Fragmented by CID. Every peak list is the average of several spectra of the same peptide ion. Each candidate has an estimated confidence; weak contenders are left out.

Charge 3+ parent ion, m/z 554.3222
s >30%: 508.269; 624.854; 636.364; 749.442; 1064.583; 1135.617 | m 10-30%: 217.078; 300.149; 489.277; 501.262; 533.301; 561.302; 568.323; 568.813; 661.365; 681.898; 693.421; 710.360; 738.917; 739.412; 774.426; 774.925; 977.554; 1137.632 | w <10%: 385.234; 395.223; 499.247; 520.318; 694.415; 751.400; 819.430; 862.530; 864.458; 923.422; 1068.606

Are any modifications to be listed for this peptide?
Modifications to report: none.

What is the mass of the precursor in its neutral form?
1659.945 Da [(m/z − 1.00728) × 3].

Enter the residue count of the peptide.
15 residues long.

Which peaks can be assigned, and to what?
- y_4, 508.269
- y_5, 636.364
- y_6, 749.442
- y_7, 862.530
- y_8, 977.554
- y_8²⁺, 489.277
- y_9, 1064.583
- y_10, 1135.617
- y_11²⁺, 624.854
- y_13²⁺, 738.917
- y_14²⁺, 774.426
- b_3, 300.149
- b_4-H2O, 395.223
- int(LLAS), 385.234
- y_13²⁺+i, 739.412
- y_14²⁺+i, 774.925

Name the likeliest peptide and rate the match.
LADLLASDILKPYTK - 99%

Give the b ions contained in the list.
b3.

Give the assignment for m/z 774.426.
Assignment for m/z 774.426: y_14²⁺, i.e. the last 14 residues (ADLLASDILKPYTK), charge 2+.